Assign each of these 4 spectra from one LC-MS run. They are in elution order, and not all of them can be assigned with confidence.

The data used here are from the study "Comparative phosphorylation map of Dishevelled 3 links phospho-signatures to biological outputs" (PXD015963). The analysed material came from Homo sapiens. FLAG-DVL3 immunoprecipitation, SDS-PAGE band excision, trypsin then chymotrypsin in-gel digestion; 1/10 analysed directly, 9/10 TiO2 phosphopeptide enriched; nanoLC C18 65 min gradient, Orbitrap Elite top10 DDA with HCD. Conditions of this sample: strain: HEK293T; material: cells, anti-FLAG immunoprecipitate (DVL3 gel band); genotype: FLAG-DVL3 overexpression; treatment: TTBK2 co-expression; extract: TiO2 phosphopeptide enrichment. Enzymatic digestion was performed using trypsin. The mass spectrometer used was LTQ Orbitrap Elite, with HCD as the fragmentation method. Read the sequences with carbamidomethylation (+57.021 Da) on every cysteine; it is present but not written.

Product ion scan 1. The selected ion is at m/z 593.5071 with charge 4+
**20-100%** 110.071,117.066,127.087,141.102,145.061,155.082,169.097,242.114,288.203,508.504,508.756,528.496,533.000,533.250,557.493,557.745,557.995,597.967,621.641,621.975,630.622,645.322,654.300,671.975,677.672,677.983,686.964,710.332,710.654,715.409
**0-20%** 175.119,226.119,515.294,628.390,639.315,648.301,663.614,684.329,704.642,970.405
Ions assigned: 175.119 (y1) | 288.203 (y2) | 686.964 (y17+++) | 557.493 (y19++++) | 145.061 (b2) | 242.114 (b3) | 515.294 (y5-H3PO4) | 715.409 (y7-H3PO4) | 117.066 (a2) | 226.119 (internal GPA) | 110.071 (imm H) | 557.745 (y19++++ M+1) | 557.995 (y19++++ M+2)
Best candidate: SGPAASEHS[+79.9663]HRSHHSLASS[+79.9663]LR (less likely) / SGPAAS[+79.9663]EHSHRSHHSLASS[+79.9663]LR (less likely) / SGPAASEHSHRS[+79.9663]HHSLASS[+79.9663]LR (less likely) / SGPAASEHS[+79.9663]HRSHHSLAS[+79.9663]SLR (less likely)
The site of the modification is ambiguous.

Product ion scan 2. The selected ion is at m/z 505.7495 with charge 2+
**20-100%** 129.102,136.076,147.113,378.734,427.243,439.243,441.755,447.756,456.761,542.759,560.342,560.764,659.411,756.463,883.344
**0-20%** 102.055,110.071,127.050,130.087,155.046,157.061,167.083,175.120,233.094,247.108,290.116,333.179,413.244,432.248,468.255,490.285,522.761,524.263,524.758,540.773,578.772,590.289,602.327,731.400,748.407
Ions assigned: 147.113 (y1) | 333.179 (y3) | 432.248 (y4) | 560.342 (y5) | 659.411 (y6) | 756.463 (y7) | 378.734 (y7++) | 129.102 (y1-H2O) | 130.087 (y1-NH3) | 413.244 (y8-H3PO4++) | 157.061 (b2-H3PO4) | 456.761 (parent-H3PO4++) | 102.055 (imm E)
Best candidate: SS[+79.9663]PVKVGEK (highly likely) / S[+79.9663]SPVKVGEK (less likely)
The site of the modification is ambiguous.
Bonds covered: 6 of 8
Residues the ladder does not order: S1-S2, G7-E8

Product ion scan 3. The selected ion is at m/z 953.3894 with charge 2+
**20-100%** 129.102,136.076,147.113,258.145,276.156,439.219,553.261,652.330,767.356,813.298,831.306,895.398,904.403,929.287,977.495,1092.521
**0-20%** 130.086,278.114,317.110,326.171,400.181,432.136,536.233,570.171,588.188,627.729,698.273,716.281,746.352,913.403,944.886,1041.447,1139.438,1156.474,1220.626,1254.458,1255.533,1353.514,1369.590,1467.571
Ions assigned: 147.113 (y1) | 276.156 (y2) | 439.219 (y3) | 553.261 (y4) | 652.330 (y5) | 767.356 (y6) | 977.495 (y8) | 1092.521 (y9) | 1220.626 (y10) | 317.110 (b4) | 432.136 (b5) | 929.287 (b9) | 1139.438 (b11) | 1254.458 (b12) | 627.729 (b12++) | 1353.514 (b13) | 1467.571 (b14) | 129.102 (y1-H2O) | 130.086 (y1-NH3) | 258.145 (y2-H2O) | 536.233 (y4-NH3) | 746.352 (y13-H3PO4++) | 588.188 (b7-H3PO4) | 716.281 (b8-H3PO4) | 831.306 (b9-H3PO4) | 1041.447 (b11-H3PO4) | 1156.474 (b12-H3PO4) | 1255.533 (b13-H3PO4) | 1369.590 (b14-H3PO4) | 904.403 (parent-H3PO4++) | 944.886 (parent-NH3++) | 278.114 (internal NY) | 326.171 (internal DPI) | 136.076 (imm Y)
Best candidate: GGSDDS[+79.9663]SKDPIDVNYEK (about even) / GGSDDSS[+79.9663]KDPIDVNYEK (about even)
The site of the modification is ambiguous.

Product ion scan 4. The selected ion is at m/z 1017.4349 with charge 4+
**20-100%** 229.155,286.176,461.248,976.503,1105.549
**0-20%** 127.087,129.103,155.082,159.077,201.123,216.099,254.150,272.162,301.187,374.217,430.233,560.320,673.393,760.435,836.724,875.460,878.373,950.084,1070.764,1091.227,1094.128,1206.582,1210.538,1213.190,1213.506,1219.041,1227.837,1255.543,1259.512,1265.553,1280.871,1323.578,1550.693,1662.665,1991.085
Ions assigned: 374.217 (y3) | 461.248 (y4) | 560.320 (y5) | 673.393 (y6) | 760.435 (y7) | 875.460 (y8) | 976.503 (y9) | 1105.549 (y10) | 1206.582 (y11) | 1550.693 (y14) | 1227.837 (y33+++) | 159.077 (b2) | 216.099 (b3) | 1255.543 (b36+++) | 1213.506 (y23-H2O++)
Best candidate: TGGIGDS[+79.9663]RPPSFHPHAGGGS[+79.9663]QENLDNDTETDSLVSAQR (less likely) / TGGIGDS[+79.9663]RPPS[+79.9663]FHPHAGGGSQENLDNDTETDSLVSAQR (less likely) / TGGIGDSRPPS[+79.9663]FHPHAGGGS[+79.9663]QENLDNDTETDSLVSAQR (less likely)
The site of the modification is ambiguous.